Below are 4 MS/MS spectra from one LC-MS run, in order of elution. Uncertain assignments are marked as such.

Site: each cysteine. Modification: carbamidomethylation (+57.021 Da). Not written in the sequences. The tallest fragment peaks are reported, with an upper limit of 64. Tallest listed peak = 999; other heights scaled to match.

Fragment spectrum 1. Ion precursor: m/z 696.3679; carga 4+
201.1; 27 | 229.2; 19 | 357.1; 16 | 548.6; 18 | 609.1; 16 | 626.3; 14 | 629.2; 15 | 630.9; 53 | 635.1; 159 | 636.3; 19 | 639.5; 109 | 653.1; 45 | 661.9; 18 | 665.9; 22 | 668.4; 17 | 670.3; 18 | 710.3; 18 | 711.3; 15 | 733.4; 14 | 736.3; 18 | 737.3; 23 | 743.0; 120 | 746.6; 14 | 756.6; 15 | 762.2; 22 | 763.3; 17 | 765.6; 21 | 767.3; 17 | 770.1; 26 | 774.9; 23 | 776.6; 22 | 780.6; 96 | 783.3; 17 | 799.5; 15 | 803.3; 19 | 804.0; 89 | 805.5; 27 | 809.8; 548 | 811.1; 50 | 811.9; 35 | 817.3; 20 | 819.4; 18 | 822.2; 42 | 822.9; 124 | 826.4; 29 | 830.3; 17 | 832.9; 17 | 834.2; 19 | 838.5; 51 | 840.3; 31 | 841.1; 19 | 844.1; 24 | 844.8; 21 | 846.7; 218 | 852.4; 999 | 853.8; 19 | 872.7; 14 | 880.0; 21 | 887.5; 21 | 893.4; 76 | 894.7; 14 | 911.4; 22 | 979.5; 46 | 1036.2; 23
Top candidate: DIQSIRLPTDPQSGRLKGFGYVTFS
ID confidence: probable
Calculated mass: 2781.4450 Da; Bond coverage: 7 of 24; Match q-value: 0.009; Source protein: Protein gar2 (gar2, P41891)
Peaks accounted for: a2+ (201.1), y18+++ (653.1), y20+++ (743.0), y21+++ (780.6), y22+++ (809.8), y15++ (822.9), b7+ (826.4), y23+++ (852.4), y16++ (880.0)

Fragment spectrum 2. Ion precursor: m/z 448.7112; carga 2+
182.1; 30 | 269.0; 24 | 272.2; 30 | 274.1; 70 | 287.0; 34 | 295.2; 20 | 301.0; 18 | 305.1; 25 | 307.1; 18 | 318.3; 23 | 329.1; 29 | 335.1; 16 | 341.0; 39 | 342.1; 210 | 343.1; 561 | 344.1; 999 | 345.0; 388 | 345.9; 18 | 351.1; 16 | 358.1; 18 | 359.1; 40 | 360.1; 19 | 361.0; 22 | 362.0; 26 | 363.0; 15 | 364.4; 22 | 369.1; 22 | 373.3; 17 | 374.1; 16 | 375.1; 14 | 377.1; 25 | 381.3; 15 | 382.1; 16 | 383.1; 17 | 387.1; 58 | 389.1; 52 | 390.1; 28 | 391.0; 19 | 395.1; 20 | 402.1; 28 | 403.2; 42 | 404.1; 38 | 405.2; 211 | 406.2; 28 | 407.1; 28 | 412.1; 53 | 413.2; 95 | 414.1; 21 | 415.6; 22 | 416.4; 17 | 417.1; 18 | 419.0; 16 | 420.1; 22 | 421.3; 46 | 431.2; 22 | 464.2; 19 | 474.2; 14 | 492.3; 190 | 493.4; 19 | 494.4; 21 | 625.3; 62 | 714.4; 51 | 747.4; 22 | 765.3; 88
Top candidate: DGVGYSWI
ID confidence: probable
Calculated mass: 895.4076 Da; Bond coverage: 5 of 7; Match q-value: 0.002; Source protein: Probable asparagine synthetase [glutamine-hydrolyzing] (asn1, P78753)
Peaks accounted for: b3+ (272.2), y2+ (318.3), b4+ (329.1), y3+ (405.2), y3+ isotope (406.2), b5+ (492.3), b5+ isotope (493.4), y5+ (625.3), b7+ (765.3)

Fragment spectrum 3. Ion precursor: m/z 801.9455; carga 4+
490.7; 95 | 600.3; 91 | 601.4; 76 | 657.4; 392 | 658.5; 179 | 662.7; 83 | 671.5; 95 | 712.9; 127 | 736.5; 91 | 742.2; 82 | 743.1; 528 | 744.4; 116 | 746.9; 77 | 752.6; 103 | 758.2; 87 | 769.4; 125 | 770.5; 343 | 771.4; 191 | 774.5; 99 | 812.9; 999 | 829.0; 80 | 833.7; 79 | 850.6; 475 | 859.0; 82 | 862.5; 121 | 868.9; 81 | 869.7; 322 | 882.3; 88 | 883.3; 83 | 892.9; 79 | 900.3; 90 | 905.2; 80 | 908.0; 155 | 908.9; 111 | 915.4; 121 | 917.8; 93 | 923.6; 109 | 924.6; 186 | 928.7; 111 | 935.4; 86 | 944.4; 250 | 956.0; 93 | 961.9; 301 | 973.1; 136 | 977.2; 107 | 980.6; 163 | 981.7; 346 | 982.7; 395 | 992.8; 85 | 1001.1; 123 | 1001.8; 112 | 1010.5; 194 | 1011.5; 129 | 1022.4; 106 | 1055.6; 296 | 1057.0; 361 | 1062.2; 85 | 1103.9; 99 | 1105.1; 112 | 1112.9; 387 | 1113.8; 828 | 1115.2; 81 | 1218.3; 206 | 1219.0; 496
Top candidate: DIVITISGRGDKDVQSVAEQLPILGPKIGW
ID confidence: secure
Calculated mass: 3203.7554 Da; Bond coverage: 8 of 29; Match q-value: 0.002; Source protein: Tryptophan synthase (trp2, O13831)
Peaks accounted for: y5+ (600.3), y6+ (657.4), y6+ isotope (658.5), y7+ (770.5), y7+ isotope (771.4), y16++ (868.9), b17++ (892.9), y9+ (980.6), b19++ (992.8), b20++ (1057.0), b21++ (1112.9), b23++ (1218.3)

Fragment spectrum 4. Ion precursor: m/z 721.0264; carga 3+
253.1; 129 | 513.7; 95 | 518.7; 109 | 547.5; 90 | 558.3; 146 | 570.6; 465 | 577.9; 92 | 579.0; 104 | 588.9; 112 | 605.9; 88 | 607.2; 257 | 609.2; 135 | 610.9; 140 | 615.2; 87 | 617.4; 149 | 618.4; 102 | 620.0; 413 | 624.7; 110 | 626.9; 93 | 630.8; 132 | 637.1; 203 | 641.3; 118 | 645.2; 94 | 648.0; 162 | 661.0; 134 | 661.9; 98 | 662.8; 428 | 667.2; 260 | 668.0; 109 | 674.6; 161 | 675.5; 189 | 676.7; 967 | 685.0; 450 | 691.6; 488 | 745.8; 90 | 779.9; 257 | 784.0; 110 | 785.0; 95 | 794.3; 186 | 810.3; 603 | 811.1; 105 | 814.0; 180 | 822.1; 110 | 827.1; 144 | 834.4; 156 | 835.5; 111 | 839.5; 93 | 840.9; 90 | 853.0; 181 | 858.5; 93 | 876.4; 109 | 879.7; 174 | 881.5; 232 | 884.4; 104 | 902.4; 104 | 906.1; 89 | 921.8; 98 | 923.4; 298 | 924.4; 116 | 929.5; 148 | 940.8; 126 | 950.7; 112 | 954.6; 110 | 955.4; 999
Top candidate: DM[Oxidation]AHISGLVAAGVIPSPFEYA
ID confidence: favoured
Peaks accounted for: y2+ (253.1), b12++ (570.6), b13++ (620.0), b14++ (676.7), y7+ (810.3), y7+ isotope (811.1), y8+ (923.4), y8+ isotope (924.4), b19++ (955.4)

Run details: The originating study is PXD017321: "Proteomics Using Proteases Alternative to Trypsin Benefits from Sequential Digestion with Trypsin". Biological source: Schizosaccharomyces pombe OY26. Sample details: strain: oy26; material: whole cell lysate; extract: in-gel digest with AspN. Proteolysis was carried out with Asp-N. Instrument used: LTQ Orbitrap Elite. Fragmentation used: CID. Fragment tolerance: 0.5 m/z.